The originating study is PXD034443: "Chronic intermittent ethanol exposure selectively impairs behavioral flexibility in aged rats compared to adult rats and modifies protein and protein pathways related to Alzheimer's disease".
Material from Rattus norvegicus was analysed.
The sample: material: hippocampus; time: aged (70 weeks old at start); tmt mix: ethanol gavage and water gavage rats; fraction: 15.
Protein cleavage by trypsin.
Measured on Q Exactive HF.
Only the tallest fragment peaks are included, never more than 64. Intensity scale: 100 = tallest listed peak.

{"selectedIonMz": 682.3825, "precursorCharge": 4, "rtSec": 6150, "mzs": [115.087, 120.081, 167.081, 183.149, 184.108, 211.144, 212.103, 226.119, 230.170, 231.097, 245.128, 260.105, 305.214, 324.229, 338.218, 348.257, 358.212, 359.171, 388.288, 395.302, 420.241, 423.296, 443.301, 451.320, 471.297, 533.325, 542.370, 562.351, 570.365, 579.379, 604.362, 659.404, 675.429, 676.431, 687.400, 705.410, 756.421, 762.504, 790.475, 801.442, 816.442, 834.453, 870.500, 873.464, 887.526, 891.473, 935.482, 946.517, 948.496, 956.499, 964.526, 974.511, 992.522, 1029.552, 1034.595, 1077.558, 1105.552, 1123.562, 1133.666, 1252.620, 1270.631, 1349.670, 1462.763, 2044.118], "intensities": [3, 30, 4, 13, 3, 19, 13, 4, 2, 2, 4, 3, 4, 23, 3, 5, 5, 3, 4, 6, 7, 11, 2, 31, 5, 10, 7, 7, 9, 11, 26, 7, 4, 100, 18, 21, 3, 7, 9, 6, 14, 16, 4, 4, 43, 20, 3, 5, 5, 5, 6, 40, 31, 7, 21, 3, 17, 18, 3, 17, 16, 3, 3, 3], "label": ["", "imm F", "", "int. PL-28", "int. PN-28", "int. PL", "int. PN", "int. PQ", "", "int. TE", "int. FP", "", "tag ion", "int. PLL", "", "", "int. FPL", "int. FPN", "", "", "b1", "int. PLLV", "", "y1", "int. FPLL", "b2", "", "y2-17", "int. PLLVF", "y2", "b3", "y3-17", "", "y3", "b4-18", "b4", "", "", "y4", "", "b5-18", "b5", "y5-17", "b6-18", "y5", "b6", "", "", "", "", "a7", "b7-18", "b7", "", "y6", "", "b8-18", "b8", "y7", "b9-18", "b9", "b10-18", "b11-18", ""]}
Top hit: [+304.2071]-DLATEGTMFPLLVFPNPQK[+304.2071]
Confidence: 99%
Other contenders: none in contention
Molecular formula: C114[13C]14H202N24[15N]4O34S; Calculated monoisotopic mass: 2725.5010 Da; Matched intensity: 88%; Cleavages seen: 16 of 18; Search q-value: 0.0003; Precursor neutral mass: 2725.501 Da; Order not shown by the fragments: P10-L12